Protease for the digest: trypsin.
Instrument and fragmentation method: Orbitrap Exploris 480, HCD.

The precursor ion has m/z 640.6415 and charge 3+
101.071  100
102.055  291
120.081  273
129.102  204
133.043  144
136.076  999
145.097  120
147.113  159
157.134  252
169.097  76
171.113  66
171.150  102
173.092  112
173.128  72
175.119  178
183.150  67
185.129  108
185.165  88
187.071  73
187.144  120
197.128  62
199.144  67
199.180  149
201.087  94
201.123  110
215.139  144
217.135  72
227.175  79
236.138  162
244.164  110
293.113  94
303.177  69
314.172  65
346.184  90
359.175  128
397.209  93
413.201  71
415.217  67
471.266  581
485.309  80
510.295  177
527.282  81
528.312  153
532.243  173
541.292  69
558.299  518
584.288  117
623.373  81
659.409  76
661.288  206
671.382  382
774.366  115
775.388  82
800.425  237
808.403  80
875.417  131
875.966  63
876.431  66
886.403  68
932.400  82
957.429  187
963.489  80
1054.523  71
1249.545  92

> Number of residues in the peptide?
18 residues in total.

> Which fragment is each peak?
- 102.055: imm. E
- 133.043: imm. C(cam)
- 136.076: imm. Y
- 169.097: internal PA
- 171.150: a2
- 173.128: internal SL-CO
- 175.119: y1
- 187.071: internal DA
- 199.144: b2
- 201.123: internal SL
- 236.138: y5++
- 293.113: internal YE
- 303.177: y3
- 359.175: b3
- 413.201: internal PSLD
- 471.266: y5
- 558.299: y6
- 671.382: y7
- 800.425: y8
- 886.403: b8
- 957.429: b9
- 963.489: y9
- 1249.545: b11

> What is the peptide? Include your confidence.
VVC(+57.02)PSLDDAYELSPAGAR
P(correct): 99%

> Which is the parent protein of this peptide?
Beta-lactamase family protein (RL1885, Q1MI31, Rhizobium johnstonii), residues 452 to 469; number of other genes with the same peptide: 2.

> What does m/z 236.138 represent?
m/z 236.138: y5++, the last 5 residues (PAGAR), charge 2+.